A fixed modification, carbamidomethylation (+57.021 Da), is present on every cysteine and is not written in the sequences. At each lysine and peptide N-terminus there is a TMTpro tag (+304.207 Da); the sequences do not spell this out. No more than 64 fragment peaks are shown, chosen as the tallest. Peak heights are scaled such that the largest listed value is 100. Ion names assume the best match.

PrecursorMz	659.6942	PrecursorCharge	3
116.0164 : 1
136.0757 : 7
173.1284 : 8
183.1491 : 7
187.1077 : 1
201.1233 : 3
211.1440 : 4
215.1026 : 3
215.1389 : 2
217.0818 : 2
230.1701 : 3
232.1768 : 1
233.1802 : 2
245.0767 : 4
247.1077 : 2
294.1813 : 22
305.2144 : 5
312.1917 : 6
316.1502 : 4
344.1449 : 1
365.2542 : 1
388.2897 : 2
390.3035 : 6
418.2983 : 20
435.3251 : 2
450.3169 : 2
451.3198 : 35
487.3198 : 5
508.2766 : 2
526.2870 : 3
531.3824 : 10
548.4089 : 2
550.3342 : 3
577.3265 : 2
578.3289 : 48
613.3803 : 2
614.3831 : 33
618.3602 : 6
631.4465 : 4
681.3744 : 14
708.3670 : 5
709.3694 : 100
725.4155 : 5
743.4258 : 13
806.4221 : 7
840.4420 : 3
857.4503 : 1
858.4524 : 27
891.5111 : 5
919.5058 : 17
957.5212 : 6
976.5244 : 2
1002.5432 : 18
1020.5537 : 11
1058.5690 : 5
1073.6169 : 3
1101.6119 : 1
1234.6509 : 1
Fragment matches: y1 +K = 451.3198; y2 +Y = 614.3831; y3 +E = 743.4258; y4 +D = 858.4524; y5 +V = 957.5212; y6 +T = 1058.5690; b1 +I = 418.2983; b2 +C = 578.3289; b3 +M = 709.3694; b4 +P = 806.4221; b5 +L = 919.5058; b6 +T = 1020.5537; b8 +VD = 1234.6509; y3-18 = 725.4155; y4-18 = 840.4420; y7-18^2 = 577.3265; b6-18 = 1002.5432; b7-18 = 1101.6119; a1 = 390.3035; a2 = 550.3342; a3 = 681.3744; a5 = 891.5111; int. TV-28 = 173.1284; int. PL-28 = 183.1491; int. VD-28 = 187.1077; int. TV = 201.1233; int. PL = 211.1440; int. VD = 215.1026; int. LT = 215.1389; int. DE-28 = 217.0818; int. DE = 245.0767; int. PLT-18 = 294.1813; int. PLT = 312.1917; int. TVD = 316.1502; int. VDE = 344.1449; int. PLTVD = 526.2870; Imm-Y = 136.0757; cleaved tag = 305.2144
Proposed peptide: ICMPLTVDEYK
Confidence: 99%
Also possible: none close
Calculated mass: 1976.0608 Da; Mass error: -0.0 ppm; Backbone bonds with an ion: 10 of 10; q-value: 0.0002; Order taken from the database: none

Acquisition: Taxonomy: Rattus norvegicus. Recorded for this sample: material: hippocampus; time: aged (70 weeks old at start); tmt mix: ethanol gavage and water gavage rats; fraction: 9. Protease used: trypsin. The measurements were made on Q Exactive HF.